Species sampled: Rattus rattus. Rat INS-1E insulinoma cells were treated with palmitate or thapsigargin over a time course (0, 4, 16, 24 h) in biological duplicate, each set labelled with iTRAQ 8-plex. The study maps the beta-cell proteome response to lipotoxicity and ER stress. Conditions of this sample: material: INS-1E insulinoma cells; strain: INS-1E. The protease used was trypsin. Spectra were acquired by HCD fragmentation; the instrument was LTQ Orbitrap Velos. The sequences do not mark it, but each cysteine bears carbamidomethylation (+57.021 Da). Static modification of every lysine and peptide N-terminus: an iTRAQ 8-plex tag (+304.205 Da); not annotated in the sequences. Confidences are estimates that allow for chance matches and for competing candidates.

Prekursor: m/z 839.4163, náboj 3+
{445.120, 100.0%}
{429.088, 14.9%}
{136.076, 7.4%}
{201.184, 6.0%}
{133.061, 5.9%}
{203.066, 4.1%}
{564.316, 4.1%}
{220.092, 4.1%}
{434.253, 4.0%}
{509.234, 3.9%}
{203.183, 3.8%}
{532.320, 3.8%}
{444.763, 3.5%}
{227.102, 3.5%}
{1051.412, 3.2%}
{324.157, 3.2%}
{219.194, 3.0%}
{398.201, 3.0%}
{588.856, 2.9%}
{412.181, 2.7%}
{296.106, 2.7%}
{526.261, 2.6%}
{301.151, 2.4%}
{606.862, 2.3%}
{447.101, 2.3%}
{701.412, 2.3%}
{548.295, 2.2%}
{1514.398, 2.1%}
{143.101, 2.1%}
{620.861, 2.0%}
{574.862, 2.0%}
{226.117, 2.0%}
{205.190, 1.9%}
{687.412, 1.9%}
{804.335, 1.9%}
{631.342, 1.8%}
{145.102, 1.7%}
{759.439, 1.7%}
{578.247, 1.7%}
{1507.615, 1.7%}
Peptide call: ENM[+15.9949]KLPQPPEGQCYSN
P(correct): 90%
Share of listed intensity explained: 17%; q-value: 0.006; Neutral mass: 2515.227 Da
Labelled peaks: y1 at 133.06; y2 at 220.09; y9 at 1051.41; b1 at 434.25; b2 at 548.30; b4++ at 564.32; b5++ at 620.86; y2-NH3 at 203.07; b3-CH4SO at 631.34; Y immonium at 136.08